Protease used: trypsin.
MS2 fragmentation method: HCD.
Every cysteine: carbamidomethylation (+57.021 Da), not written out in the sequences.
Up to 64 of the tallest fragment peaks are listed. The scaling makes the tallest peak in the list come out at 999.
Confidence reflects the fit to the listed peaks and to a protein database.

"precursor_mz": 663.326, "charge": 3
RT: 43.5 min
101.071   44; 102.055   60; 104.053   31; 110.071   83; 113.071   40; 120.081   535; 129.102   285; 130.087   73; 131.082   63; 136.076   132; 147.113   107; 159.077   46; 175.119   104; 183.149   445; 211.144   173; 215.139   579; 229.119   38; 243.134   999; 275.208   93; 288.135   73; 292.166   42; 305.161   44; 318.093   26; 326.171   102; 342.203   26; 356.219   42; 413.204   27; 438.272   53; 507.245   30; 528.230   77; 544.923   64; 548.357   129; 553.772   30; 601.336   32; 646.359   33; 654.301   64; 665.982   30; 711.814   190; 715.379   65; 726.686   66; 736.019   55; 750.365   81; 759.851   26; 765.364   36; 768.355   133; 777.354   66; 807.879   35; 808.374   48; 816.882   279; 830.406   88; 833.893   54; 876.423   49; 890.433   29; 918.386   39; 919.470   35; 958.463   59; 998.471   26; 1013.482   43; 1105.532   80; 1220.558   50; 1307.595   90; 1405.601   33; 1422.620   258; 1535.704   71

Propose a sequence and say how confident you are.
LEIPLN[+0.9840]SDFQDNYYKK 0.99

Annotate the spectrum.
- 101.07: immonium Q
- 102.06: immonium E
- 120.08: immonium F
- 129.10: y1-H2O
- 130.09: y1-NH3
- 136.08: immonium Y
- 147.11: y1
- 183.15: internal-IP-CO
- 211.14: internal-IP
- 215.14: a2
- 229.12: internal-LN[+0.9840]
- 243.13: b2
- 275.21: y2
- 292.17: internal-YK
- 318.09: internal-N[+0.9840]SD
- 326.17: internal-PLN[+0.9840]
- 356.22: b3
- 413.20: internal-PLN[+0.9840]S
- 438.27: y3
- 528.23: internal-PLN[+0.9840]SD
- 544.92: y13+++
- 601.34: y4
- 654.30: y10++
- 711.81: y11++
- 715.38: y5
- 768.36: y12++
- 807.88: y13-H2O++
- 808.37: y13-NH3++
- 816.88: y13++
- 830.41: y6
- 958.46: y7
- 1013.48: b9-NH3
- 1105.53: y8
- 1220.56: y9
- 1307.60: y10
- 1405.60: y11-NH3
- 1422.62: y11
- 1535.70: y12